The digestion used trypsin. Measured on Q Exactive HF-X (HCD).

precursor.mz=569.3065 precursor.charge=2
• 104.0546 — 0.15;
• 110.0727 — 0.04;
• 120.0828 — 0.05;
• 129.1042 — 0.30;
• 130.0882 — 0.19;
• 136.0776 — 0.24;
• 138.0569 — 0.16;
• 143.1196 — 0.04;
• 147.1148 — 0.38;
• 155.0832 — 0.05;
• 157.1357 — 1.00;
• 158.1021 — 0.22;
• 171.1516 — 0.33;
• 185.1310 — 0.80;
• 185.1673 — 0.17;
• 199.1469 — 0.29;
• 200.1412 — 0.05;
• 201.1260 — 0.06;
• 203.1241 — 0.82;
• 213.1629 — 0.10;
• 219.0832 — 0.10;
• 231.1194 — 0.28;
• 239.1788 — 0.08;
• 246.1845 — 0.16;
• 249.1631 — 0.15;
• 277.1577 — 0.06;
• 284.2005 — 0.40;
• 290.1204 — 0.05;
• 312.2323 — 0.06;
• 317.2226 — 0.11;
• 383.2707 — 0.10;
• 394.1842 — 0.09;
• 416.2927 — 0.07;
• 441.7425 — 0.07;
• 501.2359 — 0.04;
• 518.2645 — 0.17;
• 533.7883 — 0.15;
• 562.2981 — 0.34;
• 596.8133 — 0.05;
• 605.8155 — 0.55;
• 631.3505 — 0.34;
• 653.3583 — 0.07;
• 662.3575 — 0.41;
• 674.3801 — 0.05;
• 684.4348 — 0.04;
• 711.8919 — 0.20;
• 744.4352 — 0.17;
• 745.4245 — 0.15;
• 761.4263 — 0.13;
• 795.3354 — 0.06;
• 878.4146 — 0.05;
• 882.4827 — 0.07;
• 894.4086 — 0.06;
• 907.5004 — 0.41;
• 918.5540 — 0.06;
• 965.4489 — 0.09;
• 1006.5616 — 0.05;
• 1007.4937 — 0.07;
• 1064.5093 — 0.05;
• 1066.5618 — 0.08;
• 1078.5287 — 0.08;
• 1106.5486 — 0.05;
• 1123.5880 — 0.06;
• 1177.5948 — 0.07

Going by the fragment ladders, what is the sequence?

With m/z 569.3065 and charge 2+, the precursor has a neutral mass of 1136.598 Da.

From a start of water plus a proton (19.018), the y ions read from the C-terminal end:
y1 147.1148: +128.0970 = K
y? 518.2645: +371.1497 = a gap, not read here
y? 631.3505: +113.0860 = L/I
y? 744.4352: +113.0847 = L/I
y? 907.5004: +163.0652 = Y
y? 1006.5616: +99.0612 = V
Going from the last y ion to the whole peptide (MH+): 131.04 = M

b-ion series, N-terminus onward, starting at 1.007 (a proton):
b2 231.1194: +230.1121 = perhaps M + V (order unknown)
b3 394.1842: +163.0648 = Y

Result: MVYLL[371.1497]K, incomplete where a mass is shown. Read L as L or I.

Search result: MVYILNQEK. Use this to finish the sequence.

NQE weighs 371.144, for the gap of 371.1497.
Its calculated mass is 1136.590 Da, and the precursor gives 1136.598.

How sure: 0.90
Fragment annotation:
147.1148 → y1 +K
518.2645 → y4 +NQE
631.3505 → y5 +L
744.4352 → y6 +I
907.5004 → y7 +Y
1006.5616 → y8 +V
231.1194 → b2 +MV
394.1842 → b3 +Y
129.1042 → y1-H2O
130.0882 → y1-NH3
501.2359 → y4-NH3
203.1241 → a2
104.0546 → Imm-M
136.0776 → Imm-Y